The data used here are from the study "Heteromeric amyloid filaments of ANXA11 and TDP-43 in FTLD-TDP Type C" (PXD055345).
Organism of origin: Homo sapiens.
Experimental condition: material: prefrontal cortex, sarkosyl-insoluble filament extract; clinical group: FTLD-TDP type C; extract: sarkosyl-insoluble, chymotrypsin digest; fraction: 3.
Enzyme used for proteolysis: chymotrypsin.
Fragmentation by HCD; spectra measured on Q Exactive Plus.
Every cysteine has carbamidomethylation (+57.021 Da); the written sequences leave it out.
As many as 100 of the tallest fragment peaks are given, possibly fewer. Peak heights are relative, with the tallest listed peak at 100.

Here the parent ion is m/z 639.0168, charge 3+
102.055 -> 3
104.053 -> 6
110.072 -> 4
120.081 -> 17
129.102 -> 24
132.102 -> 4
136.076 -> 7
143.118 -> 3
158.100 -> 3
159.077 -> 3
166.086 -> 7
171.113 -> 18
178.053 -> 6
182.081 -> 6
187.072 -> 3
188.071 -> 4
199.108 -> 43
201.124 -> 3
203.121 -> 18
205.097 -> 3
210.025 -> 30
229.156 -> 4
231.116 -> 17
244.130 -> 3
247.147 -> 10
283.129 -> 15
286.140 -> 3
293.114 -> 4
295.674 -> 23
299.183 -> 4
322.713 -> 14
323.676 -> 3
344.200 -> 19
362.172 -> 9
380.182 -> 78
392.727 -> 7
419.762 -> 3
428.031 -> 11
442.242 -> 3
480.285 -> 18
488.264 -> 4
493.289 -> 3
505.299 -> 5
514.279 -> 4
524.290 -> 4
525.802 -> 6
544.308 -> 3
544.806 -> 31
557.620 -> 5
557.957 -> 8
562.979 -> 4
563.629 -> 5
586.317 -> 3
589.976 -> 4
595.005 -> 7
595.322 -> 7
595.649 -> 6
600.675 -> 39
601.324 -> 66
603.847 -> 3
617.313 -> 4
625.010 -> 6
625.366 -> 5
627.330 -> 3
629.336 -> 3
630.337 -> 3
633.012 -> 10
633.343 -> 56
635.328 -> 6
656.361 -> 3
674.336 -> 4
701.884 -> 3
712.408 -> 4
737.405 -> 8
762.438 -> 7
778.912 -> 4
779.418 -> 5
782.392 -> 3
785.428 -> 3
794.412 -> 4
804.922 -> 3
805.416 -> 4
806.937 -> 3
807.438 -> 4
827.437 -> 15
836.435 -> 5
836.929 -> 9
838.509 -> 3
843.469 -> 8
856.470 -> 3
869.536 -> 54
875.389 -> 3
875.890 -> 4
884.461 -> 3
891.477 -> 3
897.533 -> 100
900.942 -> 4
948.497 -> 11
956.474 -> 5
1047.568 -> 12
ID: DAVRAAKDEVSESRRLL
How sure: secure, 99%
Explained intensity: 22%; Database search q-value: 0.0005; From protein: Neurofilament light polypeptide (NEFL, P07196); Residues: 296-312; Organism: Homo sapiens; Neutral mass: 1914.029 Da
Explained peaks:
* 132.102 = y1
* 322.713 = y5++
* 480.285 = y8++
* 544.806 = y9++
* 701.884 = y12++
* 737.405 = y13++
* 600.675 = y16+++
* 187.072 = b2
* 286.140 = b3
* 442.242 = b4
* 712.408 = b7
* 827.437 = b8
* 956.474 = b9
* 843.469 = y7-NH3
* 806.937 = y14-NH3++
* 856.470 = y15-NH3++
* 159.077 = a2
* 633.012 = parent-H2O+++
* 633.343 = parent-NH3+++
* 102.055 = imm(E)
* 807.438 = y14-NH3++ iso1